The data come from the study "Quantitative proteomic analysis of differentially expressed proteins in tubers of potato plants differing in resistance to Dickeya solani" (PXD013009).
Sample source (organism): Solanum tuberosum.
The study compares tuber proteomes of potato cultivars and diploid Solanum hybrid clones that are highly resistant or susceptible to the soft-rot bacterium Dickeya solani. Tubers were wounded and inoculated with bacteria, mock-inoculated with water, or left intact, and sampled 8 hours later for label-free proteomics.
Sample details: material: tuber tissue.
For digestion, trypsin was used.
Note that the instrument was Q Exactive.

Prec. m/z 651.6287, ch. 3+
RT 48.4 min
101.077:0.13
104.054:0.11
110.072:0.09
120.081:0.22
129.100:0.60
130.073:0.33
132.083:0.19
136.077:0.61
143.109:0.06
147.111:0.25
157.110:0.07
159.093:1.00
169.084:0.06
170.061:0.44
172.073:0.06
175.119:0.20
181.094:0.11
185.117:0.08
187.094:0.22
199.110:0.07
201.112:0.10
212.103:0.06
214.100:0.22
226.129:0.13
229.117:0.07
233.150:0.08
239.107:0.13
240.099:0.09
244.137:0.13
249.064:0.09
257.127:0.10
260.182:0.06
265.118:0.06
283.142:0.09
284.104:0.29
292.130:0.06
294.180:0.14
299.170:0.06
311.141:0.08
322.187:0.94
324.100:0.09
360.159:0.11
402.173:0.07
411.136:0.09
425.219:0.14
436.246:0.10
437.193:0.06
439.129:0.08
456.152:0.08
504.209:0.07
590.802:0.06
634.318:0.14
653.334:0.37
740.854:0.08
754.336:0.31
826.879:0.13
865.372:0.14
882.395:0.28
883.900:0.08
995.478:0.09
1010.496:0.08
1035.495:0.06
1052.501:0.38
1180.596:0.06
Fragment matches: 159.093 imm. W, 322.187 y2, 1052.501 y9, 754.336 y6, 284.104 b2-NH3, 882.395 y7, 120.081 imm. F, 175.119 y1, 865.372 y7-NH3, 826.879 y15++, 995.478 y8, 456.152 b4-NH3, 740.854 y13++, 883.900 y16++, 157.110 y1-H2O, 299.170 internal-GIQ, 590.802 y10++, 1180.596 y10, 172.073 internal-NG
Putative IDs:
1. WNGDANDKGIQTSEDFR, 99%
Modified residues: none
Elemental formula: C82H121N25O31
Precursor error: -0.9 ppm
Explained intensity: 41%
Cleavages seen: 10 of 16
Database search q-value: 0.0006
Protein match: Calreticulin (M0ZSL3)
Taxon: Solanum tuberosum
Order taken from the database: G3-D4, A5-D7, T12-D15